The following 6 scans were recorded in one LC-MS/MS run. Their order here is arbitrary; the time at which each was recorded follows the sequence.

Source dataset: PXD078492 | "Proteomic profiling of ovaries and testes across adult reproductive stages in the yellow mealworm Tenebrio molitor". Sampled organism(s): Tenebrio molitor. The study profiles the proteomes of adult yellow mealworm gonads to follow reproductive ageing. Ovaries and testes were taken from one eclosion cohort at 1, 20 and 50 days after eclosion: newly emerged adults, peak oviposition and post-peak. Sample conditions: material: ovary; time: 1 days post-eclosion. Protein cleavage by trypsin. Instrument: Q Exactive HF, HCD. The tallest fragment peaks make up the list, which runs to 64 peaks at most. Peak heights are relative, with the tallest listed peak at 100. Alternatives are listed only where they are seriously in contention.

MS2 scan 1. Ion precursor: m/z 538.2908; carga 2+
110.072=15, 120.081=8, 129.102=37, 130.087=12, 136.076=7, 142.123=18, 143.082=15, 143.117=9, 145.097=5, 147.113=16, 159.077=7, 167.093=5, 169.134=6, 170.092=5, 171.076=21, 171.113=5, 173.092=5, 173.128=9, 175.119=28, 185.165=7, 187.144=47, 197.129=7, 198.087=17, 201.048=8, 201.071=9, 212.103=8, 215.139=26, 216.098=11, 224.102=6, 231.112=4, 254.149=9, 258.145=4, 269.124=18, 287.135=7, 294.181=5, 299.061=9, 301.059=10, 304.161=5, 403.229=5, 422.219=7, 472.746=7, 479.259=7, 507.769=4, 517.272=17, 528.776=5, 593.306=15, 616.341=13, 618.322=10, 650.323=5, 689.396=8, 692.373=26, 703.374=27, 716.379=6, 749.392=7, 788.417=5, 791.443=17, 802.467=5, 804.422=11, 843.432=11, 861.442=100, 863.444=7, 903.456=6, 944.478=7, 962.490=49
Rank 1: ITGTSVNVER
Posterior probability: 99%
Annotated peaks:
* 175.119 = y_1
* 304.161 = y_2
* 403.229 = y_3
* 517.272 = y_4
* 616.341 = y_5
* 703.374 = y_6
* 804.422 = y_7
* 861.442 = y_8
* 962.490 = y_9
* 215.139 = b_2
* 287.135 = y_2-NH3
* 843.432 = y_8-H2O
* 422.219 = y_8-H2O++
* 944.478 = y_9-H2O
* 472.746 = y_9-H2O++
* 197.129 = b_2-H2O
* 254.149 = b_3-H2O
* 187.144 = a_2
* 159.077 = TG internal
Elution time: 27.7 minutes

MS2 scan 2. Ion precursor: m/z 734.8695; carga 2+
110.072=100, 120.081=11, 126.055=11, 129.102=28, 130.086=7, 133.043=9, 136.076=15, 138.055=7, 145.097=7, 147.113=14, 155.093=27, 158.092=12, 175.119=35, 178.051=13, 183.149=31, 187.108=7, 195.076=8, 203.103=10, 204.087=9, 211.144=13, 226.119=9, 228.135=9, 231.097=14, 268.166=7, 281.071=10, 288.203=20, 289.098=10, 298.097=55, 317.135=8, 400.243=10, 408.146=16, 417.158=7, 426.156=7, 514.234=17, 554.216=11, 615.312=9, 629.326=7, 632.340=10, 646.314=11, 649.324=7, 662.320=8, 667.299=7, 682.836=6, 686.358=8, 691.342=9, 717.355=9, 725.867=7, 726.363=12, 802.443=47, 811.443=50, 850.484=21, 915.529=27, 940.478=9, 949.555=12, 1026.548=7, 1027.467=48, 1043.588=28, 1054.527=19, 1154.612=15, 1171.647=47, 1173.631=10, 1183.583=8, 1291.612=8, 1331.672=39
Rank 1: HC(cam)QQLGLNTELR
Posterior probability: 99%
Annotated peaks:
* 175.119 = y_1
* 288.203 = y_2
* 632.340 = y_5
* 802.443 = y_7
* 915.529 = y_8
* 1043.588 = y_9
* 1171.647 = y_10
* 1331.672 = y_11
* 298.097 = b_2
* 426.156 = b_3
* 554.216 = b_4
* 667.299 = b_5
* 158.092 = y_1-NH3
* 615.312 = y_5-NH3
* 1154.612 = y_10-NH3
* 408.146 = b_3-H2O
* 725.867 = parent-H2O++
* 726.363 = parent-NH3++
* 203.103 = TE-CO internal
* 228.135 = LN internal
* 231.097 = TE internal
* 289.098 = C(cam)Q internal
* 417.158 = C(cam)QQ internal
* 110.072 = immonium H
* 133.043 = immonium C(cam)
Elution time: 46.2 minutes

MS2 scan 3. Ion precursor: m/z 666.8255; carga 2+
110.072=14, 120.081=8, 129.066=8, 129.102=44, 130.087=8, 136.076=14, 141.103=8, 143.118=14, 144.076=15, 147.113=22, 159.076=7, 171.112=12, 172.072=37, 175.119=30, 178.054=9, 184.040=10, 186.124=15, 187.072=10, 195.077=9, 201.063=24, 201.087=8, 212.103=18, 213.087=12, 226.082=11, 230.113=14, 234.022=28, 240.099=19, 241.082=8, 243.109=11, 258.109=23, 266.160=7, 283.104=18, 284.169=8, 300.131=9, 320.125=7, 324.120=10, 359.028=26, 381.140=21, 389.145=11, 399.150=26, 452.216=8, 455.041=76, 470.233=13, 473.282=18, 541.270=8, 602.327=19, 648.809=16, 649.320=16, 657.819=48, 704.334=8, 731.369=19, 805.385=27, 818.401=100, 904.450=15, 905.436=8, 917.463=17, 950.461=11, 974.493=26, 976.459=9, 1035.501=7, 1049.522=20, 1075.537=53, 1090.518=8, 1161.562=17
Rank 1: QETGVSEEAINR
Posterior probability: 99%
Annotated peaks:
* 175.119 = y_1
* 473.282 = y_4
* 602.327 = y_5
* 731.369 = y_6
* 818.401 = y_7
* 917.463 = y_8
* 974.493 = y_9
* 1075.537 = y_10
* 258.109 = b_2
* 240.099 = b_2-H2O
* 241.082 = b_2-NH3
* 399.150 = b_4-NH3
* 230.113 = a_2
* 657.819 = parent-H2O++
Elution time: 32.9 minutes

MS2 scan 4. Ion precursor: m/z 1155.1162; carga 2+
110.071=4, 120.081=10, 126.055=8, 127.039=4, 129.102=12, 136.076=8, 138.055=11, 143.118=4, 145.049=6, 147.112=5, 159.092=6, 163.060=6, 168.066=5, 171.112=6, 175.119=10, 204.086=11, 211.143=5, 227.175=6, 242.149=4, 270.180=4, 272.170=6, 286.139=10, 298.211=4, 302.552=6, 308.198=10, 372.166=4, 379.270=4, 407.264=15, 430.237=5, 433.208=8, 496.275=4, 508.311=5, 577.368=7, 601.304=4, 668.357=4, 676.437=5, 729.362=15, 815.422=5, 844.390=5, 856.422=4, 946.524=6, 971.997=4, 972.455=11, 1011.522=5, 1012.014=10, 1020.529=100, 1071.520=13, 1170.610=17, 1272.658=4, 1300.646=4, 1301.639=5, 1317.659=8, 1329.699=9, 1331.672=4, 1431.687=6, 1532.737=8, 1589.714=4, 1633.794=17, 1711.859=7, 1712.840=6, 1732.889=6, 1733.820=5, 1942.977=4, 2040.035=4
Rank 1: GLVPPLVTTNFVVQDQGNASPR
Posterior probability: 99%
Annotated peaks:
* 175.119 = y_1
* 272.170 = y_2
* 430.237 = y_4
* 601.304 = y_6
* 729.362 = y_7
* 844.390 = y_8
* 972.455 = y_9
* 1071.520 = y_10
* 1317.659 = y_12
* 1431.687 = y_13
* 1532.737 = y_14
* 1633.794 = y_15
* 1732.889 = y_16
* 1942.977 = y_18
* 971.997 = y_18++
* 2040.035 = y_19
* 1020.529 = y_19++
* 171.112 = b_2
* 270.180 = b_3
* 577.368 = b_6
* 676.437 = b_7
* 1300.646 = y_12-NH3
* 1011.522 = y_19-H2O++
* 1012.014 = y_19-NH3++
* 143.118 = a_2
* 211.143 = PL internal
* 308.198 = PPL internal
* 407.264 = LVPP internal
* 508.311 = PPLVT internal
* 120.081 = immonium F
* 1301.639 = y_12-NH3 iso1
Elution time: 110.3 minutes

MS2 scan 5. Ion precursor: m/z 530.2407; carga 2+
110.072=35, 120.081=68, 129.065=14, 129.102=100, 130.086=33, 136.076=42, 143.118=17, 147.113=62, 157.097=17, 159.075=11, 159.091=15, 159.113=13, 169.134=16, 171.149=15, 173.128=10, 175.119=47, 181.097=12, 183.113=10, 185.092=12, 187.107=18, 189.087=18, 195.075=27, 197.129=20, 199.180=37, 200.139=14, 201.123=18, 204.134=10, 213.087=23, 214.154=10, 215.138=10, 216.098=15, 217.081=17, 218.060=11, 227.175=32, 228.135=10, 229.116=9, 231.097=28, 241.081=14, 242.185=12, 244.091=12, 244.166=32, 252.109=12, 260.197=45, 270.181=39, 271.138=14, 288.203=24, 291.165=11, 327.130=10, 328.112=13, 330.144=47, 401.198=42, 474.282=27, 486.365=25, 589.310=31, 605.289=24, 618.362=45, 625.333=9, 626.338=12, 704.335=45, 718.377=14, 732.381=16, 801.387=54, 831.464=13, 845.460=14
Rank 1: EEPDDWLR
Posterior probability: 99%
Annotated peaks:
* 175.119 = y_1
* 288.203 = y_2
* 474.282 = y_3
* 589.310 = y_4
* 704.335 = y_5
* 801.387 = y_6
* 401.198 = y_6++
* 241.081 = b_2-H2O
* 231.097 = a_2
* 328.112 = PDD internal
* 159.091 = immonium W
Elution time: 67.0 minutes

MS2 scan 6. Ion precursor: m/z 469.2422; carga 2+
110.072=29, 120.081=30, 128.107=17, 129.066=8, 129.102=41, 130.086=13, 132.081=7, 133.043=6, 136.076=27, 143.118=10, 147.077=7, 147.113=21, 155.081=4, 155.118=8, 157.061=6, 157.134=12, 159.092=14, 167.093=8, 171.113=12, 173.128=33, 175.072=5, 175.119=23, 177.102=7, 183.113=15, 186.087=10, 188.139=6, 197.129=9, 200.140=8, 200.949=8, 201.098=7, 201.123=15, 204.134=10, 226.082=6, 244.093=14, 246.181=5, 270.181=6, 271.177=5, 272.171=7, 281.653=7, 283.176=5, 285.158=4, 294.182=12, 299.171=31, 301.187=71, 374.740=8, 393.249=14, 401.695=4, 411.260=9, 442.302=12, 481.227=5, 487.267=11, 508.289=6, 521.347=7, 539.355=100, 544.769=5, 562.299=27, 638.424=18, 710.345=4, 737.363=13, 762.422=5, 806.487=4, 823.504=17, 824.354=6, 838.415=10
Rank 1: VTSYWPGK
Posterior probability: 99%
Annotated peaks:
* 147.113 = y_1
* 204.134 = y_2
* 301.187 = y_3
* 487.267 = y_4
* 737.363 = y_6
* 838.415 = y_7
* 201.123 = b_2
* 129.102 = y_1-H2O
* 130.086 = y_1-NH3
* 283.176 = y_3-H2O
* 183.113 = b_2-H2O
* 173.128 = a_2
* 136.076 = immonium Y
* 159.092 = immonium W
Apparently also in the isolation window: LGQVPPVVK, 2+, precursor 468.80. Ions: b_2 171.113, y_2 246.181, b_3 299.171, y_4 442.302, y_5 539.355, y_6 638.424, y_8 823.504
Elution time: 45.5 minutes